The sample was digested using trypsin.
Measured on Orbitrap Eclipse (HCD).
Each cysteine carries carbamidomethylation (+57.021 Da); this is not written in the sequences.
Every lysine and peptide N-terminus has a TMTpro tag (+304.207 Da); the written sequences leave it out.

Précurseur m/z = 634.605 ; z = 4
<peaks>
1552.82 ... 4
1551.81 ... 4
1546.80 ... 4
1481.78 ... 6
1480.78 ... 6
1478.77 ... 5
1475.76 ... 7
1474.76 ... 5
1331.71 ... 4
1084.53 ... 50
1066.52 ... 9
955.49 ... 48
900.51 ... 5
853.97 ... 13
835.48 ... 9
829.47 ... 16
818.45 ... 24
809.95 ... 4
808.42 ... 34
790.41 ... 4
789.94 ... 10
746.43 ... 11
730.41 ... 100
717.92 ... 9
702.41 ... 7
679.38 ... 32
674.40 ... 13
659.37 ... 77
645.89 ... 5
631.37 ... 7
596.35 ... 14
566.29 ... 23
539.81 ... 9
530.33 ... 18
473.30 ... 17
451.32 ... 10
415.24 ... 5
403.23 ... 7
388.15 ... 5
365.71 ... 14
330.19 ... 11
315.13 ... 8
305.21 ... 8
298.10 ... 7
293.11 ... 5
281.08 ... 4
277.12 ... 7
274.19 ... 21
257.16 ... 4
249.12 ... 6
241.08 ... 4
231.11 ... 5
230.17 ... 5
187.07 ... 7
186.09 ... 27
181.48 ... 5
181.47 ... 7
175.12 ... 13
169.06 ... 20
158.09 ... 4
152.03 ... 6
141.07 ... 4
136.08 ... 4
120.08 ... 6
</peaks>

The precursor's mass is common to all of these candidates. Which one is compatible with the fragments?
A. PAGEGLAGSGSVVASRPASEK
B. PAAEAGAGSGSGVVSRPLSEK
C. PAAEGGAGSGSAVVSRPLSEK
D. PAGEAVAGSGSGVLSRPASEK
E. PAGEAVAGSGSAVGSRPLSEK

D, sequence PAGEAVAGSGSGVLSRPASEK. The b and y ion matches total 14 for A, 2 for B, 3 for C, 17 for D and 13 for E.

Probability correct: 0.99
Peak assignments:
* 169.06 = int GE-H2O
* 187.07 = int GE
* 305.21 = tag ion
* 451.32 = y1
* 473.30 = b2
* 530.33 = b3
* 539.81 = y7++
* 596.35 = y8++
* 631.37 = a4
* 645.89 = y9++
* 659.37 = b4
* 674.40 = y10++
* 702.41 = a5
* 717.92 = y11++
* 730.41 = b5
* 746.43 = y12++
* 789.94 = y13++
* 818.45 = y14++
* 829.47 = b6
* 835.48 = y5
* 853.97 = y15++
* 900.51 = b7